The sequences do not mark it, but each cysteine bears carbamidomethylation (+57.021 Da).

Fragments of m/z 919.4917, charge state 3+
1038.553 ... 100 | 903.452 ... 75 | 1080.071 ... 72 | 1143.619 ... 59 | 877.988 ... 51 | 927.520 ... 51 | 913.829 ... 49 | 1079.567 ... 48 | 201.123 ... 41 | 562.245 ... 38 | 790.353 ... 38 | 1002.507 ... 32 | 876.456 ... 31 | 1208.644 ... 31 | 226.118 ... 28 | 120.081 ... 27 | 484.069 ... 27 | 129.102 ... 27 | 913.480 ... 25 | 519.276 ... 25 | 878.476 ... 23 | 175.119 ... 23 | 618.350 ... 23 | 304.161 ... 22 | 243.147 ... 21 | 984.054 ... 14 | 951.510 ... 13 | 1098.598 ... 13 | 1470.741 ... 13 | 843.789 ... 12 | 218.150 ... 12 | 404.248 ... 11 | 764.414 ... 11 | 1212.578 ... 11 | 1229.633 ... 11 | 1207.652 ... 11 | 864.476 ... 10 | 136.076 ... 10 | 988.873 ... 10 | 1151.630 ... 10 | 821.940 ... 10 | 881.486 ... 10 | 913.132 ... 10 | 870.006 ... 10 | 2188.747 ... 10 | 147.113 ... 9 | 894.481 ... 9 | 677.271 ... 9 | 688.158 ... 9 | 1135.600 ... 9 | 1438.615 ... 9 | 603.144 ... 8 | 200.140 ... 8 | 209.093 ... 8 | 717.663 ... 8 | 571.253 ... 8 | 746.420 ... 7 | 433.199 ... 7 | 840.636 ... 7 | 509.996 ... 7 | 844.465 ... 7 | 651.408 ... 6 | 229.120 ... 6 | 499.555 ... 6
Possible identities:
1) DINKKFSVRYYLNLVLIDEEER, 99%
Modifications: none | Precursor error: -0.4 ppm | Share of listed intensity explained: 56% | Backbone bonds with an ion: 14 of 21 | Protein: Vacuolar protein sorting-associated protein 26B (VPS26B, Q4G0F5) | Position in protein: 261-282 | Order not fixed by the main ion series: D1-I2, S7-L12, N13-L14
Explained peaks:
1038.553 ... 100 <unknown> | 903.452 ... 75 <y7> | 1080.071 ... 72 <y17(2+)+i> | 1143.619 ... 59 <y18(2+)> | 877.988 ... 51 <b14(2+)> | 927.520 ... 51 <b15(2+)> | 913.829 ... 49 <precursor-NH3(3+)> | 1079.567 ... 48 <y17(2+)> | 201.123 ... 41 <a2> | 562.245 ... 38 <y4> | 790.353 ... 38 <y6> | 1002.507 ... 32 <y8> | 876.456 ... 31 <unknown> | 1208.644 ... 31 <unknown> | 226.118 ... 28 <unknown> | 120.081 ... 27 <immonium F> | 484.069 ... 27 <unknown> | 129.102 ... 27 <unknown> | 913.480 ... 25 <precursor-H2O(3+)> | 519.276 ... 25 <unknown> | 878.476 ... 23 <unknown> | 175.119 ... 23 <y1> | 618.350 ... 23 <unknown> | 304.161 ... 22 <y2> | 243.147 ... 21 <int NK> | 984.054 ... 14 <b16(2+)> | 951.510 ... 13 <unknown> | 1098.598 ... 13 <unknown> | 1470.741 ... 13 <unknown> | 843.789 ... 12 <unknown> | 218.150 ... 12 <unknown> | 404.248 ... 11 <unknown> | 764.414 ... 11 <b12(2+)> | 1212.578 ... 11 <unknown> | 1229.633 ... 11 <y10> | 1207.652 ... 11 <y19(2+)> | 864.476 ... 10 <unknown> | 136.076 ... 10 <immonium Y> | 988.873 ... 10 <unknown> | 1151.630 ... 10 <unknown> | 821.940 ... 10 <unknown> | 881.486 ... 10 <unknown> | 913.132 ... 10 <unknown> | 870.006 ... 10 <unknown> | 2188.747 ... 10 <unknown> | 147.113 ... 9 <unknown> | 894.481 ... 9 <unknown> | 677.271 ... 9 <y5> | 688.158 ... 9 <unknown> | 1135.600 ... 9 <unknown> | 1438.615 ... 9 <unknown> | 603.144 ... 8 <unknown> | 200.140 ... 8 <unknown> | 209.093 ... 8 <unknown> | 717.663 ... 8 <unknown> | 571.253 ... 8 <unknown> | 746.420 ... 7 <b6> | 433.199 ... 7 <y3> | 840.636 ... 7 <unknown> | 509.996 ... 7 <unknown> | 844.465 ... 7 <unknown> | 651.408 ... 6 <unknown> | 229.120 ... 6 <b2> | 499.555 ... 6 <unknown>

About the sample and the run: The analysed material came from Homo sapiens. Proteins were digested with trypsin. Which fragmentation method? HCD.